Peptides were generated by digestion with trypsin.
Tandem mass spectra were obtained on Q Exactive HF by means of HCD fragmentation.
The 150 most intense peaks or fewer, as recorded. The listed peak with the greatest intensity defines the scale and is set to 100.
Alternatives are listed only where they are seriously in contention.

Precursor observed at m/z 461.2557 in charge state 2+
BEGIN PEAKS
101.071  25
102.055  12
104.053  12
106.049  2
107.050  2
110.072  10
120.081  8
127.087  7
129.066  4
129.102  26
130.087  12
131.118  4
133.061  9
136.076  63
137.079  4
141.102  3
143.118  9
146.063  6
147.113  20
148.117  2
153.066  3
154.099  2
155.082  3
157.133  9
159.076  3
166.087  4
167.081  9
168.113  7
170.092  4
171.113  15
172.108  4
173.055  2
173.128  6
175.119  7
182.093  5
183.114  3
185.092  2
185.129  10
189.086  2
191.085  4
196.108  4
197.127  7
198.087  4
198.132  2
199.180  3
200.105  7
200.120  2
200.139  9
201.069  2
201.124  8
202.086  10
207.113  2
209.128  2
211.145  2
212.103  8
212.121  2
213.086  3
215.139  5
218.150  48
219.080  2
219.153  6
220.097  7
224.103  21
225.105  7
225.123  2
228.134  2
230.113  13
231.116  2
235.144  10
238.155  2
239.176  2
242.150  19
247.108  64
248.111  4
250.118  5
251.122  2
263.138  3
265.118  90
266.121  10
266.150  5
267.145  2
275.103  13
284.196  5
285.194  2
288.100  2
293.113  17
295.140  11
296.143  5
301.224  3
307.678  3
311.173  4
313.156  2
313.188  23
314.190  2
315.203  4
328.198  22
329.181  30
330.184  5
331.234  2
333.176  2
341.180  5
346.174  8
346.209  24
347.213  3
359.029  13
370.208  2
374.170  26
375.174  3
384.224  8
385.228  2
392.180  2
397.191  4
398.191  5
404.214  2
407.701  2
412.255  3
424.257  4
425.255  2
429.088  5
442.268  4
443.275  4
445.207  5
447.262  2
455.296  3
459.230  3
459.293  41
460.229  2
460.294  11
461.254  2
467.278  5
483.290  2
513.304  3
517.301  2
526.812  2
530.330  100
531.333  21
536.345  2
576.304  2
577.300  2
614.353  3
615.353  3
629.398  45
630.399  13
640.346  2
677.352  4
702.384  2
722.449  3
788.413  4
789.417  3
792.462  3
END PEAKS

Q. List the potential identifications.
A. EYVALQAK (confidence 0.99)

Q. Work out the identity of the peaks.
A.
- y5, 530.330
- a2, 265.118
- immonium Y, 136.076
- y2, 218.150
- y6, 629.398
- y4, 459.293
- y3-NH3, 329.181
- y1-H2O, 129.102
- b3-H2O, 374.170
- immonium Q, 101.071
- y3, 346.209
- internal ALQ, 313.188
- y3-H2O, 328.198
- y5 M+1, 531.333
- y1, 147.113
- internal LQ, 242.150
- b2, 293.113
- internal VA, 171.113
- y6 M+1, 630.399
- b2-H2O, 275.103
- a1, 102.055
- y1-NH3, 130.087
- y4 M+1, 460.294
- internal YV-CO, 235.144
- internal AL, 185.129
- a2 M+1, 266.121
- internal VA-CO, 143.118
- internal AL-CO, 157.133
- y2-H2O, 200.139
- internal ALQA, 384.224
- y2-NH3, 201.124
- y2 M+1, 219.153
- internal VAL, 284.196
- y3-NH3 M+1, 330.184
- b4-H2O, 445.207
- y6++, 315.203
- immonium Y M+1, 137.079
- y4-NH3, 442.268
- b3-H2O M+1, 375.174
- y7, 792.462
- internal VALQ, 412.255
- y5-NH3, 513.304
- y3 M+1, 347.213
- internal YV, 263.138
- y1 M+1, 148.117
- precursor++, 461.254
- internal YVAL, 447.262
- b3, 392.180
- b5, 576.304
- internal ALQA M+1, 385.228
- internal ALQ M+1, 314.190

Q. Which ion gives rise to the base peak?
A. The identity of the m/z 530.330 peak is y5: the last 5 residues (ALQAK), charge 1+.

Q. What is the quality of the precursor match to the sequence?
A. The theoretical value, m/z 461.2556, yields a relative error of +0.1 ppm.